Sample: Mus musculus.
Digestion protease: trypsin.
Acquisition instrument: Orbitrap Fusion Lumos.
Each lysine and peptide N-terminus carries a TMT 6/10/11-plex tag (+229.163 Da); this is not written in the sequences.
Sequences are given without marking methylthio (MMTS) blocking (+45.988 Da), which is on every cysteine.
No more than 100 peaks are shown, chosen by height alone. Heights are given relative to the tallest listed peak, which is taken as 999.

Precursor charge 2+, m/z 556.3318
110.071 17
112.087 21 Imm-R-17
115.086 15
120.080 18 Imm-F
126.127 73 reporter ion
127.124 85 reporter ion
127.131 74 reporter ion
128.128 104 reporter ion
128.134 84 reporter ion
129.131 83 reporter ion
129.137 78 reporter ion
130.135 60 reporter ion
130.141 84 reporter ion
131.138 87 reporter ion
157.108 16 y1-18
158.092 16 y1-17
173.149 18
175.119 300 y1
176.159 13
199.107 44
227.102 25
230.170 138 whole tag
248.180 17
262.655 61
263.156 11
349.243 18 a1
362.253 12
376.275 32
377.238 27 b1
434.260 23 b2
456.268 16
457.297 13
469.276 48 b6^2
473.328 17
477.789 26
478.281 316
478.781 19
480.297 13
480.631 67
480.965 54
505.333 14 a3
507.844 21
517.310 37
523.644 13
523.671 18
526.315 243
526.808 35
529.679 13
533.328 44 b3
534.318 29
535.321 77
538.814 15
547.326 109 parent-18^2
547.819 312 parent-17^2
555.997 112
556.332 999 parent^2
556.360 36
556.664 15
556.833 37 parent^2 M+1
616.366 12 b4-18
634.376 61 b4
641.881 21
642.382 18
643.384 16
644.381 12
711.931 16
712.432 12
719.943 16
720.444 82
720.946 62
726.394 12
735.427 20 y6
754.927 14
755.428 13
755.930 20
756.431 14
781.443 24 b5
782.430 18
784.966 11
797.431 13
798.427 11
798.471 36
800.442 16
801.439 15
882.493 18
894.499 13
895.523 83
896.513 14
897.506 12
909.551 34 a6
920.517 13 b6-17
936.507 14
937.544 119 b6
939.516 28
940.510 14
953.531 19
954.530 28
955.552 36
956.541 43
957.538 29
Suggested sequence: FGVTFRR, very likely, 90%
PTMs: only the fixed ones | Monoisotopic mass: 1110.6501 Da | Mass error: -0.9 ppm | Backbone bonds with an ion: 6 of 6 | Protein's organism: Mus musculus | Order not fixed by the main ion series: none